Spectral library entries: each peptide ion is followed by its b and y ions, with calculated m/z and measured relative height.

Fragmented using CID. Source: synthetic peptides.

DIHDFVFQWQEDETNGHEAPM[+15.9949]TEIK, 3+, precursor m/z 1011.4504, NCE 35
364.1741	18 (b6++)
366.1772	98 (b3)
389.2395	6 (y3)
403.2098	16 (y7++)
481.2041	171 (b4)
490.2871	28 (y4)
536.2606	49 (y9++)
564.7713	38 (y10++)
621.7928	35 (y11++)
628.2725	222 (b5)
637.3225	13 (y5)
672.3167	74 (y12++)
723.3279	15 (b11++)
727.3409	325 (b6)
734.3753	237 (y6)
736.8380	91 (y13++)
780.8413	29 (b12++)
794.3514	59 (y14++)
805.4124	178 (y7)
845.3626	40 (b13++)
858.8727	88 (y15++)
874.4094	180 (b7)
922.9020	119 (y16++)
934.4550	125 (y8)
981.4186	108 (b16++)
1002.4680	372 (b8)
1071.5139	315 (y9)
1079.9709	260 (y18++)
1114.4694	142 (b18++)
1128.5354	84 (y10)
1149.9879	114 (b19++)
1153.5051	1000 (y19++)
1188.5472	141 (b9)
1198.5144	59 (b20++)
1203.0393	159 (y20++)
1242.5784	50 (y11)
1272.0321	38 (b21++)
1276.5736	314 (y21++)
1316.6058	51 (b10)
1322.5559	16 (b22++)
1334.0870	640 (y22++)
1343.6260	64 (y12)
1387.0771	41 (b23++)
1402.6165	12 (y23++)
1443.6193	89 (b24++)
1445.6484	51 (b11)
1472.6686	23 (y13)
1560.6754	71 (b12)
1587.6956	19 (y14)
1689.7180	34 (b13)
1716.7382	10 (y15)
1790.7656	12 (b14)
1844.7968	3 (y16)
1904.8086	12 (b15)

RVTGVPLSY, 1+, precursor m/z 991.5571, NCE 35
357.2245	42 (b3)
382.1973	20 (y3)
414.2459	201 (b4)
479.2500	462 (y4)
513.3143	415 (b5)
578.3184	18 (y5)
610.3671	33 (b6)
635.3399	17 (y6)
723.4512	164 (b7)
736.3876	13 (y7)
810.4832	1000 (b8)
835.4560	38 (y8)

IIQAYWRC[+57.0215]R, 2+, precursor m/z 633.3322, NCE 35
227.1754	354 (b2)
335.1496	523 (y2)
339.1686	65 (y4++)
355.2340	573 (b3)
420.7003	236 (y5++)
426.2711	336 (b4)
456.2189	447 (y6++)
466.2610	54 (b7++)
491.2507	218 (y3)
520.2482	1000 (y7++)
546.2764	88 (b8++)
576.7902	915 (y8++)
589.3344	398 (b5)
677.3300	304 (y4)
775.4138	89 (b6)
840.3934	380 (y5)
911.4305	361 (y6)
931.5148	536 (b7)
1039.4890	305 (y7)
1091.5455	538 (b8)

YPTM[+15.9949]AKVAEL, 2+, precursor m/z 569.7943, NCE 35
261.1234	167 (b2)
261.1445	167 (y2)
280.1761	2 (y5++)
315.6947	6 (y6++)
332.1816	35 (y3)
354.6729	1 (b6++)
362.1711	54 (b3)
389.2124	20 (y7++)
404.2071	14 (b7++)
439.7257	268 (b8++)
439.7362	268 (y8++)
488.2626	1000 (y9++)
504.2469	421 (b9++)
509.2065	72 (b4)
559.3450	94 (y5)
580.2436	97 (b5)
630.3821	255 (y6)
708.3385	99 (b6)
777.4175	164 (y7)
807.4069	118 (b7)
878.4440	596 (b8)
878.4652	596 (y8)
975.5179	56 (y9)
1007.4866	117 (b9)

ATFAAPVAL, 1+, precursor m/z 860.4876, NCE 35
302.2074	19 (y3)
320.1605	6 (b3)
391.1976	13 (b4)
399.2602	1000 (y4)
462.2347	156 (b5)
470.2973	141 (y5)
541.3344	60 (y6)
559.2875	32 (b6)
658.3559	317 (b7)
688.4028	54 (y7)
729.3930	633 (b8)
789.4505	3 (y8)

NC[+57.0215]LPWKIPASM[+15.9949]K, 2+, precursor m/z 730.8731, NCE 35
275.0808	230 (b2)
294.1482	24 (y2)
381.1802	42 (y3)
388.1649	348 (b3)
400.1996	8 (b6++)
452.2173	23 (y4)
456.7416	6 (b7++)
485.2177	233 (b4)
488.7679	4 (y8++)
505.2680	27 (b8++)
537.2943	76 (y9++)
549.2701	528 (y5)
584.3026	46 (b10++)
593.8363	91 (y10++)
657.8203	22 (b11++)
662.3542	162 (y6)
671.2970	29 (b5)
673.8516	59 (y11++)
790.4492	78 (y7)
799.3920	43 (b6)
912.4760	377 (b7)
976.5284	71 (y8)
1009.5288	280 (b8)
1073.5812	1000 (y9)
1080.5659	53 (b9)
1167.5979	32 (b10)
1186.6653	65 (y10)
1314.6333	21 (b11)
1346.6959	5 (y11)

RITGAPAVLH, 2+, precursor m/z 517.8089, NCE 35
156.0768	236 (y1)
250.1530	1 (b5++)
269.1608	194 (y2)
270.1924	20 (b2)
298.6794	23 (b6++)
304.1818	1 (y6++)
334.1979	31 (b7++)
368.2292	24 (y3)
371.2401	4 (b3)
383.2163	1 (y8++)
383.7321	57 (b8++)
428.2616	4 (b4)
439.2664	5 (y4)
440.2742	17 (b9++)
499.2987	98 (b5)
536.3191	51 (y5)
596.3515	5 (b6)
607.3562	3 (y6)
664.3777	7 (y7)
667.3886	150 (b7)
765.4254	21 (y8)
766.4570	504 (b8)
878.5094	23 (y9)
879.5411	1000 (b9)